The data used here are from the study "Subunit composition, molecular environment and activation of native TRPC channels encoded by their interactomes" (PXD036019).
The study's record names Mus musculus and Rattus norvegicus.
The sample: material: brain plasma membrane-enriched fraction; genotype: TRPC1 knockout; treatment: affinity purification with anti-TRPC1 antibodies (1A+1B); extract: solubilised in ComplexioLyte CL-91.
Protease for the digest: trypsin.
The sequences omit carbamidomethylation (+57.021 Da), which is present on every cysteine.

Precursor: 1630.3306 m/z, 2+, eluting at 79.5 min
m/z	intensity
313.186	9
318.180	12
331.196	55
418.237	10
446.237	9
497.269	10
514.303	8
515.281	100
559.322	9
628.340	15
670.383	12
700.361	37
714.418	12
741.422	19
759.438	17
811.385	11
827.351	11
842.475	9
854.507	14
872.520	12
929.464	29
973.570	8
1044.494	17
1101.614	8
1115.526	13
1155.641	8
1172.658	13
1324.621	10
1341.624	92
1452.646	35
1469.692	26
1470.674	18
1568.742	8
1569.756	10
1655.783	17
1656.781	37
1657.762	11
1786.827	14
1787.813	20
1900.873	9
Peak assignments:
y3	331.20
y5	515.28
y7	700.36
y9	929.46
y10	1044.49
y11	1115.53
y13	1341.62
y14	1469.69
y15	1568.74
y16	1655.78
y17	1786.83
b3	318.18
b6	559.32
b8	759.44
b9	872.52
b10	973.57
b12	1172.66
y3-18	313.19
y5-18	497.27
y8-17	811.39
y14-17	1452.65
b7-18	628.34
b8-18	741.42
b9-18	854.51
b12-17	1155.64
y14 M+1	1470.67
y15 M+1	1569.76
y17 M+1	1787.81
Suggested sequence: LFGLGASLLTQASTLMSVQPEADTQGQPSPSK
Match confidence: confident, 99%
Competing matches: none
Modifications: none
Formula: C141H231N37O49S
Theoretical neutral mass: 3258.6442 Da
Precursor mass error: +0.7 ppm
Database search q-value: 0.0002
Order taken from the database: L1-G3, L4-A6, S7-L8, Q11-A12, S13-L15, P20-E21, T24-Q25, G26-Q27, P28-S29, P30-K32